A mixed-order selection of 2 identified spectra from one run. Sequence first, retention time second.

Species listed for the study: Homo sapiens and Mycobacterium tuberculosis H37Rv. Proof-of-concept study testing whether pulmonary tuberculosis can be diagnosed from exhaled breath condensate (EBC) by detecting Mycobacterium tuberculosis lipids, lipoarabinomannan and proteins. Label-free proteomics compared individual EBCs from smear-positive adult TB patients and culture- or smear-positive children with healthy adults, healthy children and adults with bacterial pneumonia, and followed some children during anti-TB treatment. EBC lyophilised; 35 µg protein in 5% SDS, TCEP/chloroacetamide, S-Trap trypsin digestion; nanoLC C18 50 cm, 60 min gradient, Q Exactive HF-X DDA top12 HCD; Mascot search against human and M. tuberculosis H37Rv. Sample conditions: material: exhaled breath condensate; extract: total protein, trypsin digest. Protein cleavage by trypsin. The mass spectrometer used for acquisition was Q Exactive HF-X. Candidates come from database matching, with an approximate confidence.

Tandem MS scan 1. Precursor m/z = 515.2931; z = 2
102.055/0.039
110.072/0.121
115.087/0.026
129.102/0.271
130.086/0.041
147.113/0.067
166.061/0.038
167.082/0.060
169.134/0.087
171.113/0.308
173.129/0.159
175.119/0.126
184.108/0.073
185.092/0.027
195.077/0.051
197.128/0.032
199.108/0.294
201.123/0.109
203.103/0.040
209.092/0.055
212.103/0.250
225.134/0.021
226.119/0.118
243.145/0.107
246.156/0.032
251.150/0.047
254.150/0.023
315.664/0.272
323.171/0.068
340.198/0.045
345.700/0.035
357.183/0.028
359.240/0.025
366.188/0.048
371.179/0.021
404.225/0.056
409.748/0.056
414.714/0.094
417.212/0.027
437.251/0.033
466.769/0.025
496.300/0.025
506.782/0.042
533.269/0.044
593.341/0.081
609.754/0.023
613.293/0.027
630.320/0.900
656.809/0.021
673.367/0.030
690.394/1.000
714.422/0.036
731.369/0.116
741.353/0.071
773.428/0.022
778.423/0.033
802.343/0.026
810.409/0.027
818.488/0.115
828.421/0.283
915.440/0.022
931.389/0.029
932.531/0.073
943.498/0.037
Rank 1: PNKPGVYVR (0.99)
Annotated peaks:
102.055/0.039 unassigned
110.072/0.121 unassigned
115.087/0.026 unassigned
129.102/0.271 unassigned
130.086/0.041 unassigned
147.113/0.067 unassigned
166.061/0.038 unassigned
167.082/0.060 unassigned
169.134/0.087 unassigned
171.113/0.308 unassigned
173.129/0.159 unassigned
175.119/0.126 y1
184.108/0.073 a2
185.092/0.027 unassigned
195.077/0.051 b2-17
197.128/0.032 unassigned
199.108/0.294 unassigned
201.123/0.109 unassigned
203.103/0.040 unassigned
209.092/0.055 unassigned
212.103/0.250 b2
225.134/0.021 unassigned
226.119/0.118 unassigned
243.145/0.107 unassigned
246.156/0.032 unassigned
251.150/0.047 unassigned
254.150/0.023 PGV internal
315.664/0.272 unassigned
323.171/0.068 b3-17
340.198/0.045 b3
345.700/0.035 y6^2
357.183/0.028 unassigned
359.240/0.025 unassigned
366.188/0.048 unassigned
371.179/0.021 unassigned
404.225/0.056 unassigned
409.748/0.056 y7^2
414.714/0.094 unassigned
417.212/0.027 PGVY internal
437.251/0.033 b4
466.769/0.025 y8^2
496.300/0.025 unassigned
506.782/0.042 prec-17^2
533.269/0.044 unassigned
593.341/0.081 b6
609.754/0.023 unassigned
613.293/0.027 unassigned
630.320/0.900 unassigned
656.809/0.021 unassigned
673.367/0.030 y6-17
690.394/1.000 y6
714.422/0.036 unassigned
731.369/0.116 unassigned
741.353/0.071 unassigned
773.428/0.022 unassigned
778.423/0.033 unassigned
802.343/0.026 unassigned
810.409/0.027 unassigned
818.488/0.115 y7
828.421/0.283 unassigned
915.440/0.022 unassigned
931.389/0.029 unassigned
932.531/0.073 y8
943.498/0.037 unassigned
RT: 16.0 min

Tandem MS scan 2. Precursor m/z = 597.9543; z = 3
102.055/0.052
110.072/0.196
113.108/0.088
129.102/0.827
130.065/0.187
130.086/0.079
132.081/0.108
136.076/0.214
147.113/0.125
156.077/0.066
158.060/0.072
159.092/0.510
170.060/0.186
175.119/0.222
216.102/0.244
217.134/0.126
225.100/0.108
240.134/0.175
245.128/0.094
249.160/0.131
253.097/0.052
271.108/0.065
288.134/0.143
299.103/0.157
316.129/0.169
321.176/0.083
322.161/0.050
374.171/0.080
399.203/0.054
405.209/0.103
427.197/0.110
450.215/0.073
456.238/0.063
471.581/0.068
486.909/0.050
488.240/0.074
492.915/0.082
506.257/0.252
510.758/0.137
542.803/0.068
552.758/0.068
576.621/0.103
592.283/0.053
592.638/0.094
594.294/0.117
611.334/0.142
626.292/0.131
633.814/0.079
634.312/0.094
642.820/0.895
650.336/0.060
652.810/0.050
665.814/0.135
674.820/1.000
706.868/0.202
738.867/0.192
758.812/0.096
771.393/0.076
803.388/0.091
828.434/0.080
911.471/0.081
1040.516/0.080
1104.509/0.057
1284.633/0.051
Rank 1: WEKPFEM[+15.9949]K[+57.0215]HTTER (0.85) or WEKPFEM[+15.9949]KH[+57.0215]TTER (0.05)
The fragments leave the site open.
Annotated peaks, taking the likeliest candidate:
102.055/0.052 imm(E)
110.072/0.196 imm(H)
113.108/0.088 unassigned
129.102/0.827 unassigned
130.065/0.187 unassigned
130.086/0.079 unassigned
132.081/0.108 unassigned
136.076/0.214 unassigned
147.113/0.125 unassigned
156.077/0.066 unassigned
158.060/0.072 unassigned
159.092/0.510 imm(W)
170.060/0.186 unassigned
175.119/0.222 y1
216.102/0.244 unassigned
217.134/0.126 unassigned
225.100/0.108 unassigned
240.134/0.175 unassigned
245.128/0.094 unassigned
249.160/0.131 unassigned
253.097/0.052 unassigned
271.108/0.065 unassigned
288.134/0.143 a2
299.103/0.157 unassigned
316.129/0.169 b2
321.176/0.083 unassigned
322.161/0.050 y5^2
374.171/0.080 PFE internal
399.203/0.054 unassigned
405.209/0.103 y3
427.197/0.110 b3-17
450.215/0.073 y10^3
456.238/0.063 y7-64^2
471.581/0.068 unassigned
486.909/0.050 unassigned
488.240/0.074 y7^2
492.915/0.082 y11^3
506.257/0.252 y4
510.758/0.137 unassigned
542.803/0.068 unassigned
552.758/0.068 y8^2
576.621/0.103 prec-64^3
592.283/0.053 prec-17^3
592.638/0.094 unassigned
594.294/0.117 y9-64^2
611.334/0.142 unassigned
626.292/0.131 y9^2
633.814/0.079 unassigned
634.312/0.094 unassigned
642.820/0.895 y10-64^2
650.336/0.060 unassigned
652.810/0.050 unassigned
665.814/0.135 y10-18^2
674.820/1.000 y10^2
706.868/0.202 y11-64^2
738.867/0.192 y11^2
758.812/0.096 unassigned
771.393/0.076 y12-64^2
803.388/0.091 y12^2
828.434/0.080 y6
911.471/0.081 y7-64
1040.516/0.080 y8-64
1104.509/0.057 y8
1284.633/0.051 y10-64
RT: 16.9 min